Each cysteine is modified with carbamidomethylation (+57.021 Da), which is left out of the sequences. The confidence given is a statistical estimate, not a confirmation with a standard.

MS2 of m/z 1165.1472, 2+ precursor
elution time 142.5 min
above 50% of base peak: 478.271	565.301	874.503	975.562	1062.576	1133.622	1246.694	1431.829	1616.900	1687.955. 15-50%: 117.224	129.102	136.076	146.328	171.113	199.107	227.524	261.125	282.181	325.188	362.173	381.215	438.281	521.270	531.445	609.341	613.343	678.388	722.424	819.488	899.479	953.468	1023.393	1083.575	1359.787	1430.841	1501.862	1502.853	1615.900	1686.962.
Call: TPYPALANAALLASTPVLSPSFK (confidence 0.99)
Modifications: none
Elemental formula: C109H173N25O31
Explained intensity: 77%
From protein: Altered inheritance of mitochondria protein 19, mitochondrial (AIM19, P40502)
Residues: 27-49
Species: Saccharomyces cerevisiae
Observed mass: 2328.280 Da
Stretches of unproven order: T1-P2, P4-L6, P16-V17, S21-K23
Fragment annotation:
mz,ion
129.10,y1-H2O+
136.08,imm(Y)
171.11,a2+
199.11,b2+
261.13,internal PY
282.18,internal PAL
362.17,b3+
381.22,y3+
478.27,y4+
565.30,y5+
678.39,y6+
874.50,y8+
899.48,b9+
953.47,b10-NH3+
975.56,y9+
1062.58,y10+
1083.58,b11+
1133.62,y11+
1246.69,y12+
1359.79,y13+
1430.84,y14+
1501.86,y15+
1502.85,y15+ isotope
1615.90,y16+
1616.90,y16+ isotope
1686.96,y17+
1687.96,y17+ isotope

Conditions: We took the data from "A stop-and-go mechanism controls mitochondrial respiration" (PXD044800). The sample originates from Saccharomyces cerevisiae. The sample: material: mitochondria. Digestion protease: trypsin. Data were collected on Orbitrap Exploris 480.